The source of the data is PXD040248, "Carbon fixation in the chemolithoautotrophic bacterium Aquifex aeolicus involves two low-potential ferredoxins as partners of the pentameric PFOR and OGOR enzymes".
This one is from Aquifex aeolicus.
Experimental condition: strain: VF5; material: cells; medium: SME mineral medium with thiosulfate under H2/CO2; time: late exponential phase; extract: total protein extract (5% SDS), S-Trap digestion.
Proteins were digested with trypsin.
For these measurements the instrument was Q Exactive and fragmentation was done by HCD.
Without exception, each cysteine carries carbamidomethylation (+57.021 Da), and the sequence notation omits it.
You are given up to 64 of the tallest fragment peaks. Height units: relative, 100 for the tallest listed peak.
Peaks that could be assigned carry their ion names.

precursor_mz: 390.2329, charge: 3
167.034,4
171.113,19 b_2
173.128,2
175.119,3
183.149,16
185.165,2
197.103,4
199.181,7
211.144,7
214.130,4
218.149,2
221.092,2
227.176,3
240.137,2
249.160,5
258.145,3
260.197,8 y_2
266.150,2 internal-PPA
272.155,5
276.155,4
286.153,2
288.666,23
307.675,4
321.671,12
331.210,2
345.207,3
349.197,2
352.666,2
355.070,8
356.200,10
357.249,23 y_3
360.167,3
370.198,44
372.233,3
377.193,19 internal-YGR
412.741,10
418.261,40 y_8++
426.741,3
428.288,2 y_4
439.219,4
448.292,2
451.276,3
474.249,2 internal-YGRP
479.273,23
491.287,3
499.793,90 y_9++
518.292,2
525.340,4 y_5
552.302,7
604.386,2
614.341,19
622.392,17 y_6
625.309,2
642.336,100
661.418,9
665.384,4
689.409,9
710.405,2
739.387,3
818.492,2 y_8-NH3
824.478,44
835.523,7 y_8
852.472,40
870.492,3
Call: GLYGRPPAPIK [0.99]
Formula: C55H89N15O13
Calculated monoisotopic mass: 1167.6764 Da
Explained intensity: 33%
Cleavages seen: 7 of 10
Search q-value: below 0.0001
From protein: Oxaloacetate decarboxylase alpha chain (oadA, O67544)
Position in protein: 372-382
Organism: Aquifex aeolicus
Measured neutral mass: 1167.677 Da